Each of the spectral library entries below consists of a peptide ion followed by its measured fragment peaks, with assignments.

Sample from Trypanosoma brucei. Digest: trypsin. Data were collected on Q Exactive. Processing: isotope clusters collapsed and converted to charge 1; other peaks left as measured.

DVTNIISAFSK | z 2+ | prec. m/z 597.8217
101.072:5%
102.055:5%
119.049:4%
120.081:58% F immonium
129.066:2%
129.103:18% y1-18
130.065:48%
130.087:9% y1-17
132.081:10%
135.118:2%
136.076:100%
141.102:3%
142.086:2%
147.045:2%
147.113:18% y1
157.134:2%
159.079:2%
159.092:46%
169.098:8%
169.133:2%
170.060:7%
173.129:10%
175.071:2%
175.119:19%
181.805:1%
183.113:3%
187.089:5%
187.108:57% a2
187.144:8%
197.128:2%
199.181:4%
200.139:2%
201.033:2%
201.124:6%
210.025:3%
212.103:1%
215.103:20% b2
215.139:3%
216.097:17%
218.060:9%
221.128:23%
226.117:2%
226.882:2%
227.175:2%
233.092:10%
234.145:10% y2
244.091:2%
249.122:2%
249.159:2%
251.103:8%
270.147:4% y5^2+
279.098:11%
298.140:3% b3-18
329.183:4% internal TNI
333.192:11%
348.119:7%
352.197:4%
365.128:2%
366.129:3%
369.225:10%
381.215:4% y3
386.214:3%
404.230:23%
419.157:3%
430.190:3% b4
482.312:3%
490.273:7%
498.255:4%
503.299:8%
539.284:21% y5
571.185:2%
572.296:3%
604.344:8%
623.199:2%
631.132:2%
645.376:8%
652.367:35% y6
688.403:2%
692.403:2%
694.380:22%
718.385:9%
758.448:2%
765.447:10% y7
831.475:2%
879.490:5% y8
978.530:4%
980.532:18% y9
Posterior probability: 99%

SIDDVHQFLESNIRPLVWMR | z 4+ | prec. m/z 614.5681
101.071:6% Q immonium
102.056:5% E immonium
104.053:3% M immonium
110.072:21% H immonium
120.081:20% F immonium
128.107:5%
129.103:13%
130.087:4%
136.076:14%
143.118:3%
147.113:7%
155.118:2%
159.077:3%
159.092:6% W immonium
167.082:2%
173.129:100% a2
175.119:16% y1
183.150:16% internal PL-28
185.093:4%
197.129:2%
199.181:2%
201.124:16% b2
204.134:2%
211.145:9% internal PL
217.134:3%
233.095:3%
237.135:4% internal VH
245.129:3%
249.160:3%
255.146:2%
266.124:3% internal HQ
268.165:1%
271.130:2%
283.140:2%
301.154:1%
310.213:4% internal PLV
340.151:3%
343.210:17%
346.177:3%
357.251:2%
357.695:3%
377.199:3%
410.210:1%
410.715:2%
439.195:3%
443.224:2%
458.237:3%
460.252:7%
467.185:5%
484.217:1%
504.243:3%
541.267:2%
555.290:52%
581.631:2%
591.297:4%
595.246:4%
601.377:2%
617.332:8%
621.337:2%
622.279:4%
654.360:9%
660.334:3%
678.326:4%
688.398:2%
692.375:6%
700.874:4% y11^2+
701.382:6% y11^2+ iso1
753.422:18%
758.382:2%
758.867:3%
759.427:4%
780.368:2%
792.384:2%
793.348:5%
801.439:6% y6
802.420:4%
819.417:6%
819.887:4%
820.413:7%
877.405:3%
887.466:3%
920.443:3%
922.396:5%
963.558:18%
964.009:7%
1271.711:10% y10
1498.715:2% b13
1500.734:3%
1513.836:11% y12
1533.739:2%
1559.747:5%
1578.768:3%
1660.902:52% y13
1771.944:15% y14-17
1788.961:55% y14
1890.976:10%
1926.020:27% y15
2026.082:4%
2238.114:9% y18-17
2255.144:18% y18
Posterior probability: 99%

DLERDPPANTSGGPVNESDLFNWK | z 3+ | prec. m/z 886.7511
101.072:6%
110.072:10%
120.081:40% F immonium
127.087:6% internal GP-28
129.103:26% y1-18
130.066:5%
130.086:11% y1-17
136.076:26%
138.055:8%
143.118:12%
147.113:24% y1
155.082:13% internal GP
159.092:15% W immonium
166.062:4%
169.134:27% internal PV-28
171.077:4%
175.119:25%
183.076:7%
183.150:10%
185.165:6%
186.088:7% internal AN
197.129:14% internal PV
198.087:6% internal NT-18
199.181:19%
200.104:19%
200.139:6%
201.124:18% a2
204.087:13%
211.144:10%
215.140:6% internal LE-28
216.099:10% internal NT
225.098:7%
227.176:12%
228.135:12%
229.118:13% b2
243.134:6% internal LE
251.150:15%
260.197:7%
283.141:5% internal PAN
298.212:18%
311.172:12% internal PVN
333.193:15% y2
341.146:13%
357.250:9%
380.193:5% internal PPAN
398.219:16%
447.236:25% y3
514.263:14% b4
594.306:22% y4
629.288:51% b5
647.291:7% b13-17^2+
655.799:4% b13^2+
674.834:13% y11^2+
707.393:14% y5
726.344:13% b6
747.387:9%
748.384:12%
770.419:16%
771.410:11%
795.876:5%
796.168:7%
796.362:10%
831.440:9%
834.418:46%
836.406:9%
869.473:9%
870.473:11%
875.403:8% b17^2+
878.461:6%
894.433:39% b8
909.448:38% y7
932.482:5%
933.479:11%
934.492:16%
935.479:7%
963.441:7%
978.442:7%
1008.478:26% b9
1017.554:12%
1020.478:5% y8-18
1022.477:5%
1038.487:26% y8
1080.532:9%
1081.545:27%
1091.510:14% b10-18
1109.517:11%
1109.527:9% b10
1152.536:62% y9
1196.554:8% b11
1253.566:12% b12
1264.635:14%
1278.681:6%
1310.601:21% b13
1348.643:13% y11
1349.650:15% y11 iso1
1462.679:6% y13
1733.808:21%
1773.001:100%
1958.896:10%
2029.934:16%
Posterior probability: 99%